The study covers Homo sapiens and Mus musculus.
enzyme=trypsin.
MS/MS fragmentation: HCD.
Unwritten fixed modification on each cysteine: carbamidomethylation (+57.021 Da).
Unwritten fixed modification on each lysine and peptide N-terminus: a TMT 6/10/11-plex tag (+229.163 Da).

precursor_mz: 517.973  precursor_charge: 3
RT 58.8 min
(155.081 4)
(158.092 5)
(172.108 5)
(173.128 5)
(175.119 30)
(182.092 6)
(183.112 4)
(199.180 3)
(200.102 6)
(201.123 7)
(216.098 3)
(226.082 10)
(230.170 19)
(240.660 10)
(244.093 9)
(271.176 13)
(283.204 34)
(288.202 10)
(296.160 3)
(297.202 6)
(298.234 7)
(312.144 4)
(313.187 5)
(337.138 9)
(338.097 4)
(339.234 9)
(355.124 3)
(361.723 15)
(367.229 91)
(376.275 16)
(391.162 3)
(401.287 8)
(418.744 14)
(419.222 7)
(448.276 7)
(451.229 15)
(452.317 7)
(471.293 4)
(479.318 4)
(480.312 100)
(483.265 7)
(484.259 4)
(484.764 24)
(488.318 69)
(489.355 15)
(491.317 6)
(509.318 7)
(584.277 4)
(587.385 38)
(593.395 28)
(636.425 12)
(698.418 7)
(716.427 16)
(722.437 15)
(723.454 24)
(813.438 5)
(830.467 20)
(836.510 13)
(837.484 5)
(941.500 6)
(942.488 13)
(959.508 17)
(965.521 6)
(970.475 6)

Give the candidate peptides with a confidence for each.
HLIENEVSILR
Probability correct: 0.99

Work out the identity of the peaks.
b2 = 480.312; b1 = 367.229; y4 = 488.318; y5 = 587.385; y1 = 175.119; b3 = 593.395; y7 = 830.467; whole tag = 230.170; y8 = 959.508; y6 = 716.427; b4 = 722.437; b4++ = 361.723; b5++ = 418.744; y8-NH3 = 942.488; y2-NH3 = 271.176; b2++ = 240.660; int(EN-H2O) = 226.082; y2 = 288.202; a1 = 339.234; int(EN) = 244.093; y3 = 401.287; b6++ = 483.265; a2 = 452.317; y6-H2O = 698.418; int(SI) = 201.123; y8-H2O = 941.500; b3++ = 297.202; b6 = 965.521; int(SI-CO) = 173.128; y7-NH3 = 813.438; y1-NH3 = 158.092; int(SI-H2O) = 183.112; y4-NH3 = 471.293; int(EN-CO) = 216.098

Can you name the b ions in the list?
b1, b2, b3, b4, b5 and b6.

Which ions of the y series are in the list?
y1, y2, y3, y4, y5, y6, y7 and y8.

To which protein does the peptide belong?
Serine/threonine-protein kinase DCLK2 (DCLK2, Q8N568, Homo sapiens), residues 435 to 445 (other genes whose proteins hold it: 1).

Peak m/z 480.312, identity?
Ion b2 is the peak at m/z 480.312: the first 2 residues (HL), charge 1+.